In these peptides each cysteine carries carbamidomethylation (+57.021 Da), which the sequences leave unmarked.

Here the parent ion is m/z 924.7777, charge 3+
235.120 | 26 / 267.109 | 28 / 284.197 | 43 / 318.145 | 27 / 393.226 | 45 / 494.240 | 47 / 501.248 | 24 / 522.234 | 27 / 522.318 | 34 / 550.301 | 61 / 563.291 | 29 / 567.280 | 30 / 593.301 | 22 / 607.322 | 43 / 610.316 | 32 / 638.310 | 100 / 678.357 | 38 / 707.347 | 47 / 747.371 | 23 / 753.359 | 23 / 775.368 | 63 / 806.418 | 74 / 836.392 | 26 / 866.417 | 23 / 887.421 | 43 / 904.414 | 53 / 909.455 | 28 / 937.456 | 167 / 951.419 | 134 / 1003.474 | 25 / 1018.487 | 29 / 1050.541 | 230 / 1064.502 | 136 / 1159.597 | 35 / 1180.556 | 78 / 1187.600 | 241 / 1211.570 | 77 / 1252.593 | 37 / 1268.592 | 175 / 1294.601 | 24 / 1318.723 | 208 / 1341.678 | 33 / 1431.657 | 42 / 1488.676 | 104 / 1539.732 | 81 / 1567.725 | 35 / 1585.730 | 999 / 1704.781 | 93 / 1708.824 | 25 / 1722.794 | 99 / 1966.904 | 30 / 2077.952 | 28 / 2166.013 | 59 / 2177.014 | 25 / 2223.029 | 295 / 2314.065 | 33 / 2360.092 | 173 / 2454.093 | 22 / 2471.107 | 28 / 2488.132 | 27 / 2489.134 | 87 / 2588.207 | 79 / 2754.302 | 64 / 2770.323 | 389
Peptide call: IAVEHGAQMIHPGYGFLS(fo)ENAEFAR
P(correct): 90%
Explained intensity: 72%
Bond coverage: 20 of 24
Protein: Pyruvate carboxylase (SMACR_05967, A0A8S8ZUM7)
Residues the ladder does not order: I1-A2, A21-E22, F23-R25
Assigned peaks:
393.226,y3
593.301,y5
707.347,y6
836.392,y7
951.419,y8
1064.502,y9
1211.570,y10
1268.592,y11
1431.657,y12
1488.676,y13
1585.730,y14
1722.794,y15
1966.904,y17
2166.013,y19
2223.029,y20
2360.092,y21
1180.556,y21^2+
2489.134,y22
2588.207,y23
1294.601,y23^2+
284.197,b3
550.301,b5
607.322,b6
678.357,b7
806.418,b8
937.456,b9
1050.541,b10
1187.600,b11
1341.678,b13
1708.824,b16
1567.725,y14-H2O
1704.781,y15-H2O
2077.952,y18-NH3
2471.107,y22-H2O
235.120,internal HP
267.109,internal EH
318.145,internal PGY
522.234,internal PGYGF

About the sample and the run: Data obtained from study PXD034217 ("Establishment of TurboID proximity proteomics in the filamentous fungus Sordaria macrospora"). Sample origin: Sordaria macrospora. Sample conditions: material: mycelium; medium: Sordaria Westergaard's medium with 50 nM biotin and 40 mg/L arginine; time: 4 days growth; treatment: biotin boost 10 µM, 30 min; extract: biotin affinity purification (Strep-Tactin). Digestion enzyme: trypsin. Instrument used: Q Exactive HF. Fragments with a clear isotope pattern were recalculated as singly charged ions.